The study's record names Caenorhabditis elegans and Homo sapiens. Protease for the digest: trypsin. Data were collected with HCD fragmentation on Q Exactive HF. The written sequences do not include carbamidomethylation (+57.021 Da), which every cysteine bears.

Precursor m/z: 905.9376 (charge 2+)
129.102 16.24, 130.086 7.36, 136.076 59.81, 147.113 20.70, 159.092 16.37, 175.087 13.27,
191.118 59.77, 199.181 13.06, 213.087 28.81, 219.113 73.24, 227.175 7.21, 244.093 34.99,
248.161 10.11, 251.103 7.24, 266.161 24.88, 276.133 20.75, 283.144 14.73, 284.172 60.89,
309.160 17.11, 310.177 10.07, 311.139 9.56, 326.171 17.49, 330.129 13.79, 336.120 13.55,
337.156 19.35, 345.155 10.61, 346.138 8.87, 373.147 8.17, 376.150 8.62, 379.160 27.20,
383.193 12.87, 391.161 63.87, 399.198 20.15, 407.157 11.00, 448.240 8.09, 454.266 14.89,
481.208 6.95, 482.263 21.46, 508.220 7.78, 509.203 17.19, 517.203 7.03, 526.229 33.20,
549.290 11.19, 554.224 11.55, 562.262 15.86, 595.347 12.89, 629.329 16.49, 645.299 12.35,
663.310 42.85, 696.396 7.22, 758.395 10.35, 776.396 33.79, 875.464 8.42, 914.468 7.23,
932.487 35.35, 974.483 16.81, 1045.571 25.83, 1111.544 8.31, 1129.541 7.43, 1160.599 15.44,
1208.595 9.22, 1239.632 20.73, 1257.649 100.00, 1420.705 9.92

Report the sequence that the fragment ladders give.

Taking the precursor at m/z 905.9376 with its charge of 2+, we get a neutral mass of 1809.861 Da.

Reading the y ions from the C-terminus, with water plus a proton (19.018) as the start:
y1 147.113: +128.095 = K
y2 284.172: +137.059 = H
y3 399.198: +115.026 = D
y4 562.262: +163.064 = Y
y5 663.310: +101.048 = T
y6 776.396: +113.086 = L/I
y7 875.464: +99.068 = V
y8 932.487: +57.023 = G
y9 1045.571: +113.084 = L/I
y10 1160.599: +115.028 = D
y11 1257.649: +97.050 = P
y12 1420.705: +163.056 = Y
Intact peptide (MH+) less the final y ion: 390.16 = an unresolved gap

b ladder, starting at 1.007 for a proton, read from the N-terminus:
b2 219.113: +218.106 = possibly A + F
b3 276.133: +57.020 = G
b4 391.161: +115.028 = D
b5 554.224: +163.063 = Y

Putting the steps together: (218.106 Da)GDYPDLGVLTYDHK. This is not a full sequence. Each L may be isoleucine.

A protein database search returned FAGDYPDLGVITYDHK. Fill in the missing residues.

FA weighs 218.106, for the gap of 218.106.
Whole peptide: calculated 1809.857 Da, measured 1809.861.

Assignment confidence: confident, 99%
Peak labels:
ion	m/z
y1	147.113
y2	284.172
y3	399.198
y4	562.262
y5	663.310
y6	776.396
y7	875.464
y8	932.487
y9	1045.571
y10	1160.599
y11	1257.649
y11²⁺	629.329
y12	1420.705
b2	219.113
b3	276.133
b4	391.161
b5	554.224
y1-H2O	129.102
y1-NH3	130.086
y2-H2O	266.161
y5-H2O	645.299
y8-H2O	914.468
y11-H2O	1239.632
b4-H2O	373.147
a2	191.118
a5	526.229
PD internal	213.087
AGD internal	244.093
PDL internal	326.171
GDY internal	336.120
DYP internal	376.150
PDLG internal	383.193
AGDY internal	407.157
PDLGV internal	482.263
TYDH internal	517.203
PDLGVI internal	595.347
imm(Y)	136.076